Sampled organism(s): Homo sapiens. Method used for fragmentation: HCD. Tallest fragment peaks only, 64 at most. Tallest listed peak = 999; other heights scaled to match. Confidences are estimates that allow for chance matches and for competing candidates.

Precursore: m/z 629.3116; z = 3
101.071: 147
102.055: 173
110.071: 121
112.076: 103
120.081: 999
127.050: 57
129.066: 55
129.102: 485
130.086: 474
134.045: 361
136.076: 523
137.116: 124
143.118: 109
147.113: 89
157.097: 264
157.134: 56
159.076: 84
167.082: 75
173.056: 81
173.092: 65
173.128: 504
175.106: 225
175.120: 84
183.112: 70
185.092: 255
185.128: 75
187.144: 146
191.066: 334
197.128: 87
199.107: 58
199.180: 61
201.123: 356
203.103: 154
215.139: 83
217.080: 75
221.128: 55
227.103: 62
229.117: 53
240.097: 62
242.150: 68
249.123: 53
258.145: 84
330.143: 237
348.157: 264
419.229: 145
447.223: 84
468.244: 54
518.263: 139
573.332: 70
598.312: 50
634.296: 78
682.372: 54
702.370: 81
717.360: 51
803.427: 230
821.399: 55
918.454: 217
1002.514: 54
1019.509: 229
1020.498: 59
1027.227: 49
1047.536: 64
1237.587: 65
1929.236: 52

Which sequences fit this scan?
1) TTPSYVAFTDTERLIGD	98%

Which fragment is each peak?
mz,ion
120.081,immonium F
136.076,immonium Y
134.045,y1
191.066,y2
348.157,PSY internal
185.092,b2-H2O
330.143,PSY-H2O internal
803.427,y7
1019.509,y9
175.106,a2
918.454,y8
102.055,immonium E
203.103,b2
419.229,VAFT internal
518.263,PSYVA internal
447.223,PSYV internal
702.370,y6
173.056,y2-H2O
573.332,y5

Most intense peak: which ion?
The signal at m/z 120.081 is annotated immonium F: the immonium ion of phenylalanine.

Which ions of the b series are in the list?
b2.

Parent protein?
Heat shock-related 70 kDa protein 2 (HSPA2, P54652), residues 38 to 54 (other genes whose proteins hold it: 4).

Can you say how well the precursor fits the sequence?
theoretical_mz=629.3108; error=+1.3 ppm.